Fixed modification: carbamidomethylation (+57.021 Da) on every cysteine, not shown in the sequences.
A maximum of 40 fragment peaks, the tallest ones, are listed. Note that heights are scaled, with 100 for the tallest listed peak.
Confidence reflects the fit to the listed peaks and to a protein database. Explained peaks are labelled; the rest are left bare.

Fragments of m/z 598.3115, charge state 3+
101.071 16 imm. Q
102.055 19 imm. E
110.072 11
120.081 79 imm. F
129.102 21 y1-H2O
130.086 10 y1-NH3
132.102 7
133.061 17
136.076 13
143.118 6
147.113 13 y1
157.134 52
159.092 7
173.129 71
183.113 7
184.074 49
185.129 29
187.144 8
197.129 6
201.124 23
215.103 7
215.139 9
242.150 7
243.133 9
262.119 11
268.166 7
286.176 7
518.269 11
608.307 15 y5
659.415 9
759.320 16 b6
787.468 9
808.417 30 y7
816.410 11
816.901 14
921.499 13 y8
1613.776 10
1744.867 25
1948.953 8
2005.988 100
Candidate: CLIDQELLSLANFEK
Chance of being right: 0.90
Mods: only the fixed ones | Molecular formula: C79H129N19O26S | Calculated monoisotopic mass: 1791.9077 Da | Error: +2.8 ppm | Cleavages seen: 5 of 14 | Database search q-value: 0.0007 | Protein: DNA mismatch repair protein Msh6 (MSH6, E1BYJ2) | Measured neutral mass: 1791.913 Da

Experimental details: Sample from Gallus gallus. The digesting enzyme was trypsin. Instrument for these spectra: LTQ Orbitrap Velos.